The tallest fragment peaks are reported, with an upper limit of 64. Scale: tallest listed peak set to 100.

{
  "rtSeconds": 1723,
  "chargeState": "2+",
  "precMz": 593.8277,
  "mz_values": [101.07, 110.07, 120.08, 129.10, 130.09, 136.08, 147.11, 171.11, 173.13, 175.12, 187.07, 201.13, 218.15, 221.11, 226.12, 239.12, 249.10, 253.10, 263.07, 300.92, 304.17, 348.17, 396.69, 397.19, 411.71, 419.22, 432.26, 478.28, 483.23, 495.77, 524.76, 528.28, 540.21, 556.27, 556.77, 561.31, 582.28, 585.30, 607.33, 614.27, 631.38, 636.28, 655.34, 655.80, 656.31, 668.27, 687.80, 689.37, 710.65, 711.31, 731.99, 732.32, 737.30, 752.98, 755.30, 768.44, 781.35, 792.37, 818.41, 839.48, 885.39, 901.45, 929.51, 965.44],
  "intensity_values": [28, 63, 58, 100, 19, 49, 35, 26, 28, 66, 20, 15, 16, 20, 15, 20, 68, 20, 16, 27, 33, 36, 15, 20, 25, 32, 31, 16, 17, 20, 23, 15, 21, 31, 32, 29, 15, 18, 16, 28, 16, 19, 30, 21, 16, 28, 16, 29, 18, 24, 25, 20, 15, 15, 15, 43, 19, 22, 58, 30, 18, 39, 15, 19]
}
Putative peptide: (-17.03)-QHVAHVITGNK (0.99)
PTMs: cyclisation to pyroglutamate on the N-terminus | Formula: C52H83N17O15 | Theoretical neutral mass: 1185.6255 Da | Matched intensity: 28% | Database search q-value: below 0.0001 | Neutral mass: 1185.641 Da | Order taken from the database: Q1-H2, A4-H5, I7-N10
Matched peaks:
y1: 147.11
y6: 631.38
y8: 839.48
b2: 249.10
b3: 348.17
b5: 556.27
b6: 655.34
y1-H2O: 129.10
y1-NH3: 130.09
a2: 221.11
a5: 528.28
imm Q: 101.07
imm H: 110.07
Likely also present: IGETHDGASQM(+15.99)DFM(+15.99)EQEKER, 4+, precursor 593.26. Ions: b2 171.11, y1 175.12, y2 304.17, y3 432.26, y4 561.31, y5 689.37, b8 781.35, y6 818.41, y7 965.44

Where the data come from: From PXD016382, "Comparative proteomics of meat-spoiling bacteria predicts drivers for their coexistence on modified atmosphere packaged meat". Experimental condition: material: bacterial cells; medium: meat simulation medium; time: exponential growth phase. Enzymatic digestion was performed using trypsin. Peptides were fragmented with HCD and the spectra were recorded on Q Exactive HF-X.